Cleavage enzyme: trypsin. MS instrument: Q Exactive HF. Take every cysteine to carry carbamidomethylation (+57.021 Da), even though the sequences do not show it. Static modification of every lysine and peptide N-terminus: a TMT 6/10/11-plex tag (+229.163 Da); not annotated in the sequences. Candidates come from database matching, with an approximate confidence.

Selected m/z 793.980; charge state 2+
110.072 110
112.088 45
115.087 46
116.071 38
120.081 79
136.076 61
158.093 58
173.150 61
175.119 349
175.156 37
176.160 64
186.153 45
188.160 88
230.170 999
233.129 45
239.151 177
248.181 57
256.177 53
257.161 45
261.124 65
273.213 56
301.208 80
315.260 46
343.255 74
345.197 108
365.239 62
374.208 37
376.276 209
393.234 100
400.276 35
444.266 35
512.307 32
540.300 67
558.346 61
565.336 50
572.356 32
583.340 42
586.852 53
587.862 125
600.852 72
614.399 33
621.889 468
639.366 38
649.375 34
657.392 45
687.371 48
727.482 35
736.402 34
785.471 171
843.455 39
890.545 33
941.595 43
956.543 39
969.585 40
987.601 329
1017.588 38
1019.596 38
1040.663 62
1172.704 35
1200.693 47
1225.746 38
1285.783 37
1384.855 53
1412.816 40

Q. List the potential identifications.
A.
1) DVRPYIVGAIVR (probable, 90%)

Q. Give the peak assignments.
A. y1 at 175.119; y6 at 614.399; y7 at 727.482; y8 at 890.545; y9 at 987.601; y10(2+) at 572.356; y11(2+) at 621.889; b1 at 345.197; b2 at 444.266; b8(2+) at 565.336; b9 at 1200.693; b9(2+) at 600.852; b10(2+) at 657.392; y1-NH3 at 158.093; y2-H2O at 256.177; y2-NH3 at 257.161; y11-NH3 at 1225.746; b3-NH3 at 583.340; b5-NH3 at 843.455; b6-NH3 at 956.543; a9 at 1172.704; prec-NH3(2+) at 785.471; PYI internal at 374.208; R-NH3 immonium at 112.088; Y immonium at 136.076; intact tag at 230.170

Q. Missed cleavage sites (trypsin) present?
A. No, none.

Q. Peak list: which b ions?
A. b1, b2, b8, b9 and b10.

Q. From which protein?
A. Leucine-rich repeat-containing protein 47 (Lrrc47, Q505F5), residues 330 to 341.

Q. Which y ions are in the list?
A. y1, y6, y7, y8, y9, y10 and y11.